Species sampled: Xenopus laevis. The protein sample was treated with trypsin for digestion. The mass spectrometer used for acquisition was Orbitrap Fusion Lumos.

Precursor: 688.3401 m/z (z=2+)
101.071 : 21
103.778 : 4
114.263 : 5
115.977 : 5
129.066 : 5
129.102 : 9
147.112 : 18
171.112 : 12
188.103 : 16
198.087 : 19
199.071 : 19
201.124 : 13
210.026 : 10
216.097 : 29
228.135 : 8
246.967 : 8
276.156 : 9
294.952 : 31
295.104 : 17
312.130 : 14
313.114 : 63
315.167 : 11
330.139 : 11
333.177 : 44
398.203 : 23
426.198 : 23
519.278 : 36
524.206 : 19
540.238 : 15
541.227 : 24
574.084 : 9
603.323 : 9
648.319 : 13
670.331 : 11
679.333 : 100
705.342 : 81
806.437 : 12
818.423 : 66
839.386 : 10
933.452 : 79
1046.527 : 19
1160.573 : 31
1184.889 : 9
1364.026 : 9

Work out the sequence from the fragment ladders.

Neutral precursor mass: 1374.666 Da, from m/z 688.3401 at charge 2+.

With water plus a proton (19.018) as the starting point, the y ladder from the C-terminus reads:
y1 147.112: +128.094 = K
y2 276.156: +129.044 = E
y3 333.177: +57.021 = G
y5 519.278: +186.101 = possibly S + V (order not shown)
y6 648.319: +129.041 = E
y7 705.342: +57.023 = G
y8 818.423: +113.081 = L/I
y9 933.452: +115.029 = D
y10 1046.527: +113.075 = L/I
y11 1160.573: +114.046 = N
Remainder from the last y ion to MH+: 215.10 = possibly N + T, or Q + S (order not shown)

The b ions, taken from the N-terminus, build up from a proton (1.007):
b2 216.097: +215.090 = possibly N + T, or Q + S (order not shown)
b3 330.139: +114.042 = N

That gives {215.090}NLDLGE{186.101}GEK; these steps do not settle the rest. Any L could be I.

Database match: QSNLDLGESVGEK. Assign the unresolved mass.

215.090 = QS (calculated 215.091)
186.101 = SV (calculated 186.100)
The peptide's calculated mass is 1374.663 Da.

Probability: 0.99
Assignments: 679.333: p-H2O 2+, 705.342: y(7), 933.452: y(9), 818.423: y(8), 313.114: b(3)-NH3, 333.177: y(3), 519.278: y(5), 1160.573: y(11), 216.097: b(2), 541.227: b(5)-NH3, 426.198: b(4)-NH3, 101.071: a(1), 198.087: b(2)-H2O, 1046.527: y(10), 199.071: b(2)-NH3, 147.112: y(1), 188.103: a(2), 540.238: b(5)-H2O, 312.130: b(3)-H2O, 648.319: y(6), 171.112: LG internal, 315.167: y(3)-H2O, 330.139: b(3), 839.386: b(8)-H2O, 276.156: y(2), 129.102: y(1)-H2O, 228.135: NL internal